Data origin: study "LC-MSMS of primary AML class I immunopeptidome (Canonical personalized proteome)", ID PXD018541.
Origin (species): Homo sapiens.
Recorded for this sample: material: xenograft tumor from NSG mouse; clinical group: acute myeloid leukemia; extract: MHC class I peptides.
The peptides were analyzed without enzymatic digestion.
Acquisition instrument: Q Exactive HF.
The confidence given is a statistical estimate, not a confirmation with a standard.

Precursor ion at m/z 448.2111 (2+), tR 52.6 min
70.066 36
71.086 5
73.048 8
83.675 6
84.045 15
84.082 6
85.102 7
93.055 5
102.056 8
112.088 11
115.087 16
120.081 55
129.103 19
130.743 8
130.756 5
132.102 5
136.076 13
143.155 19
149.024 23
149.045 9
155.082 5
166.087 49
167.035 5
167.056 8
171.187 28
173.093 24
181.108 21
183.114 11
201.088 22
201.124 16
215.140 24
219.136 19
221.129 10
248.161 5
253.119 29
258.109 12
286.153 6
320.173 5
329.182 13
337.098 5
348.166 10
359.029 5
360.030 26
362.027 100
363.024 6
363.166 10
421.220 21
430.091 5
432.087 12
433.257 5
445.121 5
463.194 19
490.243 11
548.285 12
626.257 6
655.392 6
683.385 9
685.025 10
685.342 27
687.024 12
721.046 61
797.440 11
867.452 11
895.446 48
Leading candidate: AEGVSAQSF, probability 95%
Modified residues: none; Formula: C38H58N10O15; Theoretical neutral mass: 894.4083 Da; Mass error: -0.7 ppm; Explained intensity: 21%; Bonds covered: 4 of 8; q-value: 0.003; Taxon: Homo sapiens; Neutral mass: 894.408 Da
Matched peaks:
- y1, 166.087
- y2, 253.119
- b2, 201.088
- b3, 258.109
- y3-18, 363.166
- a2, 173.093
- imm E-18, 84.045
- imm E, 102.056
- imm F, 120.081